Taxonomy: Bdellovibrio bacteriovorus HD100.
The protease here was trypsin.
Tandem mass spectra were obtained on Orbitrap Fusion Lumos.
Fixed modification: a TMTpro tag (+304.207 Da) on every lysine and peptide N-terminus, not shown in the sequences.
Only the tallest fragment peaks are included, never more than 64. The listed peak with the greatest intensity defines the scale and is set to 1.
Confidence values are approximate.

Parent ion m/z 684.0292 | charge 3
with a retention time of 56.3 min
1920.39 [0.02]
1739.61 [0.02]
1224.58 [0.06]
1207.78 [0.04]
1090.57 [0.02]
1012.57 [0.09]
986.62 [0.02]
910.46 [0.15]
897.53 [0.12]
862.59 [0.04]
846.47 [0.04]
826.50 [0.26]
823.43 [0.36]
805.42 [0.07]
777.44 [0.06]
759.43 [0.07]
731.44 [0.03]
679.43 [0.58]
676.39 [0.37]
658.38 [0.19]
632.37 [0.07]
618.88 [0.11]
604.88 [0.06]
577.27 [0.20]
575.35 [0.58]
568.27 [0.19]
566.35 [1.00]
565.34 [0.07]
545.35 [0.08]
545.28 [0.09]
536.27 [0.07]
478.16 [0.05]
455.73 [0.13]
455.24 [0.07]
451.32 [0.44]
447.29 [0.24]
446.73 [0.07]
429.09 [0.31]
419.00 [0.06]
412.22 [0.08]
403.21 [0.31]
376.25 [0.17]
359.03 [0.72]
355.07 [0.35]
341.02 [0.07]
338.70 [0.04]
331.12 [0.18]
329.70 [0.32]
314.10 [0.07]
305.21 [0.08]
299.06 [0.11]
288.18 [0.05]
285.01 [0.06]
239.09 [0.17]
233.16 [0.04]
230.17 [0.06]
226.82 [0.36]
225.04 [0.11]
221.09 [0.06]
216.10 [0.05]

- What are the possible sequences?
  AAQTM(+15.99)SQDAFIDK
Conf.: 0.99

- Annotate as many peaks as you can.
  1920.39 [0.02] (?)
1739.61 [0.02] (?)
1224.58 [0.06] (b9)
1207.78 [0.04] (?)
1090.57 [0.02] (?)
1012.57 [0.09] (y6)
986.62 [0.02] (?)
910.46 [0.15] (b6)
897.53 [0.12] (y5)
862.59 [0.04] (?)
846.47 [0.04] (b6-CH4SO)
826.50 [0.26] (y4)
823.43 [0.36] (b5)
805.42 [0.07] (b5-H2O)
777.44 [0.06] (?)
759.43 [0.07] (b5-CH4SO)
731.44 [0.03] (?)
679.43 [0.58] (y3)
676.39 [0.37] (b4)
658.38 [0.19] (b4-H2O)
632.37 [0.07] (?)
618.88 [0.11] (?)
604.88 [0.06] (?)
577.27 [0.20] (?)
575.35 [0.58] (b3)
568.27 [0.19] (?)
566.35 [1.00] (y2)
565.34 [0.07] (?)
545.35 [0.08] (?)
545.28 [0.09] (?)
536.27 [0.07] (?)
478.16 [0.05] (internal-M(+15.99)SQD)
455.73 [0.13] (?)
455.24 [0.07] (?)
451.32 [0.44] (y1)
447.29 [0.24] (b2)
446.73 [0.07] (?)
429.09 [0.31] (?)
419.00 [0.06] (?)
412.22 [0.08] (?)
403.21 [0.31] (?)
376.25 [0.17] (b1)
359.03 [0.72] (?)
355.07 [0.35] (?)
341.02 [0.07] (?)
338.70 [0.04] (?)
331.12 [0.18] (internal-SQD)
329.70 [0.32] (?)
314.10 [0.07] (?)
305.21 [0.08] (cleaved tag)
299.06 [0.11] (?)
288.18 [0.05] (?)
285.01 [0.06] (?)
239.09 [0.17] (?)
233.16 [0.04] (?)
230.17 [0.06] (?)
226.82 [0.36] (?)
225.04 [0.11] (?)
221.09 [0.06] (?)
216.10 [0.05] (internal-SQ)